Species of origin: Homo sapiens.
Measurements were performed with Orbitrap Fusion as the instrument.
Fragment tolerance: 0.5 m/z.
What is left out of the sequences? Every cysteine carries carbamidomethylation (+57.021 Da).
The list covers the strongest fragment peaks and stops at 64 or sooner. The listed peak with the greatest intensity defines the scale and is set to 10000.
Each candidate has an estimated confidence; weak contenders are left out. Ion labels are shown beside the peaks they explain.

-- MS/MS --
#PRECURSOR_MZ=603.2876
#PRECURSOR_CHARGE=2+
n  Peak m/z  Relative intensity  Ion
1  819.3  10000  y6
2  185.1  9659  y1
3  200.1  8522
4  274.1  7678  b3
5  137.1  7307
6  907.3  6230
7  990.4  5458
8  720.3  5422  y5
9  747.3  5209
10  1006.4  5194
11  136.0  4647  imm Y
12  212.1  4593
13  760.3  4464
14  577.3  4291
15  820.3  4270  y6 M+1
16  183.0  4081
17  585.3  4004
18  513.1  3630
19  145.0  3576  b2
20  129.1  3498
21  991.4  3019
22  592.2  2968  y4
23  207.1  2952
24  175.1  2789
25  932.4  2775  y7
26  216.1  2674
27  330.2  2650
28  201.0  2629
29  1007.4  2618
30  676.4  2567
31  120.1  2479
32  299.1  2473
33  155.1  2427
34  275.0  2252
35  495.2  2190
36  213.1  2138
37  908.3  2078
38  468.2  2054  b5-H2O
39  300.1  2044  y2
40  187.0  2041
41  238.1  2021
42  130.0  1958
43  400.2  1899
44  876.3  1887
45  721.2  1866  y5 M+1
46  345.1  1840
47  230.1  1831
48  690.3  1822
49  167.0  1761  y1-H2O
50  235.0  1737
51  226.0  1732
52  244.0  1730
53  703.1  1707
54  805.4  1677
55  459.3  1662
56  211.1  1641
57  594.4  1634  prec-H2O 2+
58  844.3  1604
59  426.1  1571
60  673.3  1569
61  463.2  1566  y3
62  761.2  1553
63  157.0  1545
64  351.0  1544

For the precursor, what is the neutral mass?
1204.561 Da. Working: subtract the proton mass 1.00728 from the m/z, then multiply by 2.

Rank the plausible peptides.
1. SGEIVQEYDR[Label:13C(6)15N(4)] | almost certain, 99%

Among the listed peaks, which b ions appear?
b2 and b3.

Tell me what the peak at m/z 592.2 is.
m/z 592.2 is identified as y4, representing the last 4 residues (EYDR), charge 1+.

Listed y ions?
y1, y2, y3, y4, y5, y6 and y7.

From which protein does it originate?
Pre-mRNA-processing factor 17 (CDC40, O60508), residues 407 to 416.